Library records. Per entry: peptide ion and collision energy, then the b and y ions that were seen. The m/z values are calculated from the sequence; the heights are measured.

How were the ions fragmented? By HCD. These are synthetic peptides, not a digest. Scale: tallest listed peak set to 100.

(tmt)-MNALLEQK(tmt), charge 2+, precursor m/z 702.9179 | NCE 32
361.211	61	b1
376.276	76	y1
475.254	62	b2
504.334	77	y2
546.291	82	b3
633.377	74	y3
659.375	100	b4
746.461	79	y4
772.459	62	b5
859.545	42	y5
901.501	76	b6
930.582	32	y6
1029.560	32	b7
1044.625	59	y7

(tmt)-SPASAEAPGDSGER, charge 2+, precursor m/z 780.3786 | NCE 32
175.119	17	y1
317.202	69	b1
361.183	2	y3
448.215	100	y4
485.292	7	b3
563.242	1	y5
572.324	9	b4
620.263	1	y6
622.281	10	y13^2
643.361	8	b5
717.316	20	y7
772.404	35	b6
788.353	32	y8
843.441	38	b7
917.396	8	y9
988.433	8	y10
997.515	2	b9
1075.465	10	y11
1112.542	58	b10
1146.502	5	y12
1199.574	2	b11
1243.555	69	y13
1256.596	1	b12
1385.638	9	b13

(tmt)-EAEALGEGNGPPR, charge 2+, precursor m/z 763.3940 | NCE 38
175.119	20	y1
272.172	8	y2
359.213	100	b1
369.224	37	y3
426.246	31	y4
430.250	45	b2
540.289	6	y5
559.292	90	b3
597.310	76	y6
630.330	82	b4
726.353	7	y7
743.414	65	b5
783.374	41	y8
800.435	31	b6
896.458	25	y9
929.478	36	b7
967.496	46	y10
986.499	14	b8
1096.538	21	y11
1100.542	18	b9
1157.564	27	b10
1167.575	45	y12

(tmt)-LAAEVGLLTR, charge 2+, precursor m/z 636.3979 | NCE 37
175.119	74	y1
276.167	10	y2
343.254	65	b1
389.251	7	y3
414.291	37	b2
485.328	26	b3
502.335	4	y4
559.356	14	y5
614.371	83	b4
658.425	49	y6
713.440	26	b5
770.461	100	b6
787.467	14	y7
858.504	30	y8
883.545	62	b7
929.541	80	y9
996.629	18	b8

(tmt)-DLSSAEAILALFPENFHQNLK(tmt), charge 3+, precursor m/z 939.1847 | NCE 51
345.197	37	b1
376.276	18	y1
458.281	20	b2
489.360	8	y2
545.313	23	b3
603.403	9	y3
632.345	40	b4
703.382	51	b5
731.461	5	y4
832.425	100	b6
868.520	2	y5
903.462	78	b7
1016.546	13	b8
1129.632	3	y7

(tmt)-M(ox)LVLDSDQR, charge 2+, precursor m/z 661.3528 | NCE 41
175.119	27	y1
303.178	100	y2
377.206	6	b1
418.204	2	y3
490.290	4	b2
505.237	29	y4
589.358	3	b3
620.263	4	y5
733.348	4	y6
832.416	4	y7
945.500	6	y8

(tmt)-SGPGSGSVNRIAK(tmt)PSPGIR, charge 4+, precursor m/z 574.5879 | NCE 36
175.119	92	y1
317.202	17	b1
374.224	25	b2
442.277	17	y4
492.314	8	y7^2
527.832	33	y8^2
557.330	42	b13^3
564.802	25	b10^2
584.374	50	y9^2
590.018	8	y15^3
609.025	8	y16^3
615.330	17	b5
618.691	50	b15^3
626.362	50	y6
641.376	42	y17^3
660.383	58	y18^3
670.049	100	b17^3
672.351	25	b6
707.744	100	b18^3
759.383	42	b7
841.007	8	y14^2
858.452	17	b8
884.523	8	y15^2
913.034	8	y16^2
990.071	8	y18^2

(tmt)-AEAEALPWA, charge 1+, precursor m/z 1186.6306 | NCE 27
301.207	1	b1
373.187	4	y3
430.250	3	b2
501.287	3	b3
630.330	10	b4
701.367	36	b5
814.451	100	b6
911.504	3	b7
1097.583	4	b8

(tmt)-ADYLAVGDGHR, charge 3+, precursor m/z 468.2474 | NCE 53
175.119	19	y1
301.207	10	b1
312.178	2	y2
369.199	16	y3
416.234	100	b2
541.248	4	y5
579.298	18	b3
692.382	3	b4

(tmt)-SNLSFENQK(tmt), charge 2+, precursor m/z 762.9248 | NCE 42
317.202	47	b1
376.276	64	y1
431.245	100	b2
504.334	21	y2
544.329	44	b3
618.377	28	y3
631.361	62	b4
747.420	20	y4
778.430	18	b5
894.488	11	y5
907.472	23	b6
981.520	16	y6
1021.515	14	b7
1149.574	4	b8

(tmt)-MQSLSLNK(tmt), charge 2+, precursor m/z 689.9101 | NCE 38
361.211	98	b1
376.276	64	y1
489.269	71	b2
490.319	71	y2
576.301	76	b3
603.403	39	y3
689.385	100	b4
776.417	58	b5
803.519	35	y5
889.501	24	b6
890.551	55	y6
1003.544	26	b7
1018.609	41	y7

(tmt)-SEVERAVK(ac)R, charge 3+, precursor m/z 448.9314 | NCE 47
175.119	75	y1
317.202	35	b1
336.219	8	y5^2
345.224	20	y2
415.732	29	b5^2
444.293	18	y3
446.245	100	b2
450.275	7	y7^2
451.251	10	b6^2
515.330	40	y4
545.313	25	b3
674.356	14	b4